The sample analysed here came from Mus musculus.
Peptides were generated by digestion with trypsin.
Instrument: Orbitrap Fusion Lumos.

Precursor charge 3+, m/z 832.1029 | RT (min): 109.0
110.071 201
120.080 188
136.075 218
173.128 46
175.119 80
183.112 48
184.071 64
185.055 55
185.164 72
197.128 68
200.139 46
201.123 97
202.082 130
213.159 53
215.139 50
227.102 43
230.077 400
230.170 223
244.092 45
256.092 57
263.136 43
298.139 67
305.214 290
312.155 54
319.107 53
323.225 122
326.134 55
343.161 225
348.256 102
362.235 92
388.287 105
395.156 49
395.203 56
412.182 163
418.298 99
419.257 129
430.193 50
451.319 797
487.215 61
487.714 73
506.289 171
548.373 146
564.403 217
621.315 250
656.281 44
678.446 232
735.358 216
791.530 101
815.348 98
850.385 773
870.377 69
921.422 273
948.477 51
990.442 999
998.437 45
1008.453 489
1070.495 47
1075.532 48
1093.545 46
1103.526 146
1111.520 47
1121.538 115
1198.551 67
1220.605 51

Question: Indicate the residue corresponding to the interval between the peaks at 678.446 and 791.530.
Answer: Gap of 113.084 observed, consistent with residue mass 113.084 for leucine or isoleucine (L/I).

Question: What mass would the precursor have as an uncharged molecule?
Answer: The expression (m/z − 1.00728) × 3 evaluates to 2493.287 Da.

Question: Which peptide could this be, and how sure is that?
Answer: NDLSIC(+57.02)GTLHSVDQYLNIK(+304.21)
Probability: 0.99

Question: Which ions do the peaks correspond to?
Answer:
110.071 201 immonium H
120.080 188 ?
136.075 218 immonium Y
173.128 46 ?
175.119 80 ?
183.112 48 ?
184.071 64 ?
185.055 55 ?
185.164 72 ?
197.128 68 ?
200.139 46 ?
201.123 97 ?
202.082 130 a2
213.159 53 ?
215.139 50 ?
227.102 43 ?
230.077 400 b2
230.170 223 ?
244.092 45 ?
256.092 57 ?
263.136 43 ?
298.139 67 ?
305.214 290 whole tag
312.155 54 ?
319.107 53 internal-C(+57.02)GT
323.225 122 ?
326.134 55 b3-NH3
343.161 225 b3
348.256 102 ?
362.235 92 ?
388.287 105 ?
395.156 49 ?
395.203 56 ?
412.182 163 b4-H2O
418.298 99 ?
419.257 129 ?
430.193 50 b4
451.319 797 y1
487.215 61 ?
487.714 73 ?
506.289 171 ?
548.373 146 ?
564.403 217 y2
621.315 250 ?
656.281 44 ?
678.446 232 y3
735.358 216 ?
791.530 101 y4
815.348 98 ?
850.385 773 ?
870.377 69 ?
921.422 273 ?
948.477 51 ?
990.442 999 ?
998.437 45 ?
1008.453 489 ?
1070.495 47 ?
1075.532 48 ?
1093.545 46 ?
1103.526 146 ?
1111.520 47 b10
1121.538 115 ?
1198.551 67 b11
1220.605 51 ?